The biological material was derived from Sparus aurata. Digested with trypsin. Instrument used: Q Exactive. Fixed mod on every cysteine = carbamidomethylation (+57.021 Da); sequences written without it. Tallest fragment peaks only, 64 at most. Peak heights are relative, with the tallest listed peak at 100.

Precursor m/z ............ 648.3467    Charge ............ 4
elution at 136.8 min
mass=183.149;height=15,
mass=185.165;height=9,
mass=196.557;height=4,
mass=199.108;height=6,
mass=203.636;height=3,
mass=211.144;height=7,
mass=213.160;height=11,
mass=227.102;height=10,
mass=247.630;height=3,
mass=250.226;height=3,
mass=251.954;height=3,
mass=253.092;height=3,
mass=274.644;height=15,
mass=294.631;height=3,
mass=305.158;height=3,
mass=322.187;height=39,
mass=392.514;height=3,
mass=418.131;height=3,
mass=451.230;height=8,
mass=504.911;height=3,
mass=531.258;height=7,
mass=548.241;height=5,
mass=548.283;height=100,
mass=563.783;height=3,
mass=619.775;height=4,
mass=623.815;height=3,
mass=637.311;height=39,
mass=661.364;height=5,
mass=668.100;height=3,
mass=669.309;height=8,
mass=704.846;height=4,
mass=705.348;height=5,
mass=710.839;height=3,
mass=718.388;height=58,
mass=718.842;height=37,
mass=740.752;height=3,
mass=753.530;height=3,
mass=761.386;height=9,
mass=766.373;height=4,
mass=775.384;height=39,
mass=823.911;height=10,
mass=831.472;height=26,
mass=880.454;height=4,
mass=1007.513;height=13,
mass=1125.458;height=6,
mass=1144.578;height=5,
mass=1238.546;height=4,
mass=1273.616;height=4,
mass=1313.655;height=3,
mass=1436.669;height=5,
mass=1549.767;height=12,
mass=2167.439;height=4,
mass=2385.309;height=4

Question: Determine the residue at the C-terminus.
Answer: Arginine (R)

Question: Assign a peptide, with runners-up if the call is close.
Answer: VIVHDDTLNHEYLPILGLPEFR (very strong, 99%)

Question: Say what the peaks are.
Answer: 322.19 -> y2 | 451.23 -> y3 | 548.28 -> y4 | 274.64 -> y4(2+) | 661.36 -> y5 | 718.39 -> y6 | 831.47 -> y7 | 213.16 -> b2 | 1007.51 -> b9 | 1144.58 -> b10 | 1273.62 -> b11 | 637.31 -> b11(2+) | 1436.67 -> b12 | 718.84 -> b12(2+) | 1549.77 -> b13 | 775.38 -> b13(2+) | 823.91 -> b14(2+) | 880.45 -> b15(2+) | 305.16 -> y2-NH3 | 531.26 -> y4-NH3 | 563.78 -> b10-H2O(2+) | 766.37 -> b13-H2O(2+) | 185.17 -> a2 | 183.15 -> internal LP-CO | 199.11 -> internal PE-CO | 211.14 -> internal LP | 227.10 -> internal PE | 253.09 -> internal HD

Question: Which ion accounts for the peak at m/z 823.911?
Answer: The peak at m/z 823.911 is b14(2+): the first 14 residues (VIVHDDTLNHEYLP), charge 2+.